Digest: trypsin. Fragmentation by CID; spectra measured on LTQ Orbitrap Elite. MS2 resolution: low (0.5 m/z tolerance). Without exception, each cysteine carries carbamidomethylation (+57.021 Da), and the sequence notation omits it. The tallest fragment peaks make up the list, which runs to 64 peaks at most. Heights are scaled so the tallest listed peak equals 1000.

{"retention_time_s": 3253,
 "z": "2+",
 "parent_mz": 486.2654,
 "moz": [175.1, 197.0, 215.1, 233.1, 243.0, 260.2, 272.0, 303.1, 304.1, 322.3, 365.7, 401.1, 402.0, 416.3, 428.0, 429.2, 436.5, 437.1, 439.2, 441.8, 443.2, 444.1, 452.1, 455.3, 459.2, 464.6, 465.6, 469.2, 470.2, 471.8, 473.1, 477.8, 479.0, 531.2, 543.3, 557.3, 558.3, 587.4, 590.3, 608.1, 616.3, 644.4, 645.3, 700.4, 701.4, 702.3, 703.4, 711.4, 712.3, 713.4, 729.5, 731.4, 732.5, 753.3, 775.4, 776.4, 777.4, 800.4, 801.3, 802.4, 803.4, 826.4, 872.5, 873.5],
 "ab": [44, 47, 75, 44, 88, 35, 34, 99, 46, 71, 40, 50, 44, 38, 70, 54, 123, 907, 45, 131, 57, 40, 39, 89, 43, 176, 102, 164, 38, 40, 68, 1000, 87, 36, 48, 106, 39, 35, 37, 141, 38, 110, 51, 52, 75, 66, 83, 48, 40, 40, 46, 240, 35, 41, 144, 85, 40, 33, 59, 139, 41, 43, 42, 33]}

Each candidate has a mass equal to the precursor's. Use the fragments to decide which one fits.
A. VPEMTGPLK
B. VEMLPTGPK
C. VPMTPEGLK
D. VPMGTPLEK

Best fit: C
Count of matched b and y ions: 7 for A, 4 for B, 11 for C and 7 for D.

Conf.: 95%
Annotated peaks:
  197.0 b2
  243.0 y2-NH3
  260.2 y2
  437.1 y8++
  543.3 y5
  644.4 y6
  645.3 y6 13C
  775.4 y7
  776.4 y7 13C
  872.5 y8